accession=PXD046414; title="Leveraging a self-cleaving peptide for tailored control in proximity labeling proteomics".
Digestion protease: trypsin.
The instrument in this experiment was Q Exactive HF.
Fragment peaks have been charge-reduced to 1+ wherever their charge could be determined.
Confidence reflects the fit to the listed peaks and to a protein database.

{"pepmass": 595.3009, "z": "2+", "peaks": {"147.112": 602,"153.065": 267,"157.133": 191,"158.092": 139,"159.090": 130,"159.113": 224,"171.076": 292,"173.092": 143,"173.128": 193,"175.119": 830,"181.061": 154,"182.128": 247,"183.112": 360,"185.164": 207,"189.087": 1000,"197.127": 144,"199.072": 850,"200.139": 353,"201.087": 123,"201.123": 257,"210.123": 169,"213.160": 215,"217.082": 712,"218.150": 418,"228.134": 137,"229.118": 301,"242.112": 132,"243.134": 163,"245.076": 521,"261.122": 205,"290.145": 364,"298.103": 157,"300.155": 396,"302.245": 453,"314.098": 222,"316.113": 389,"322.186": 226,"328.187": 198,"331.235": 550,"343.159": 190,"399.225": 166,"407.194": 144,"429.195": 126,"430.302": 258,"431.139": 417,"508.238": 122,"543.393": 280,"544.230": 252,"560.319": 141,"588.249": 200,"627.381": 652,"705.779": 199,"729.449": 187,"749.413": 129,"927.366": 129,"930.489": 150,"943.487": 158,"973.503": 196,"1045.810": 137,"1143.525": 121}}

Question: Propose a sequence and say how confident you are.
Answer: DTDEADLVLAK
Probability: 99%

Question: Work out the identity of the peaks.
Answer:
- 147.112: y1
- 189.087: a2
- 199.072: b2-H2O
- 200.139: y2-H2O
- 201.123: y2-NH3
- 217.082: b2
- 218.150: y2
- 298.103: internal-DEA-H2O
- 300.155: internal-ADL
- 314.098: b3-H2O
- 316.113: internal-DEA
- 328.187: internal-DLV
- 331.235: y3
- 399.225: internal-ADLV
- 429.195: internal-EADL
- 430.302: y4
- 431.139: internal-DEAD
- 543.393: y5
- 729.449: y7

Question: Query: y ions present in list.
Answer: y1, y2, y3, y4, y5 and y7.